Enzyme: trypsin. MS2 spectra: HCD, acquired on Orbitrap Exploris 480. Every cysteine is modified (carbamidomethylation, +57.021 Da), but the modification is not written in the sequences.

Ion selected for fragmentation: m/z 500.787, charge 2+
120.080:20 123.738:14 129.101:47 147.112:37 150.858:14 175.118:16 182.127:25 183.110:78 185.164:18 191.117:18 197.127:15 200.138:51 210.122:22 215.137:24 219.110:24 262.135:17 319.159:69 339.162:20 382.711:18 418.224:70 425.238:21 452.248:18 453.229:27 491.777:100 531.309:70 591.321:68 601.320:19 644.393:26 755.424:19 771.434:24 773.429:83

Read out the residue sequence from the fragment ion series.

The precursor ion at m/z 500.787 carries charge 2+, so its neutral mass is 999.559 Da.

y fragments, read from the C-terminus, starting with one water and one proton (19.018):
y1 147.112: +128.094 = K
y2 262.135: +115.023 = D
y3 319.159: +57.024 = G
y4 418.224: +99.065 = V
y5 531.309: +113.085 = L/I
y6 644.393: +113.084 = L/I
y7 773.429: +129.036 = E
Between the last y ion and the whole peptide (MH+): 227.14 = maybe A + R, or L/I + N, or Q + V; order not shown

Result: (227.14 Da)ELLVGDK, incomplete where a mass is shown. Mass does not tell L from I, so L stands for either.

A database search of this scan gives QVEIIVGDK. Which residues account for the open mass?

- QV: calculated 227.127, observed 227.14
Total: 999.560 Da calculated, 999.559 Da from the precursor.

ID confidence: 0.99
Explained peaks:
* 147.112 = y1
* 262.135 = y2
* 319.159 = y3
* 418.224 = y4
* 531.309 = y5
* 644.393 = y6
* 773.429 = y7
* 129.101 = y1-H2O
* 755.424 = y7-H2O
* 210.122 = b2-H2O
* 339.162 = b3-H2O
* 452.248 = b4-H2O
* 453.229 = b4-NH3
* 200.138 = a2
* 491.777 = p-H2O^2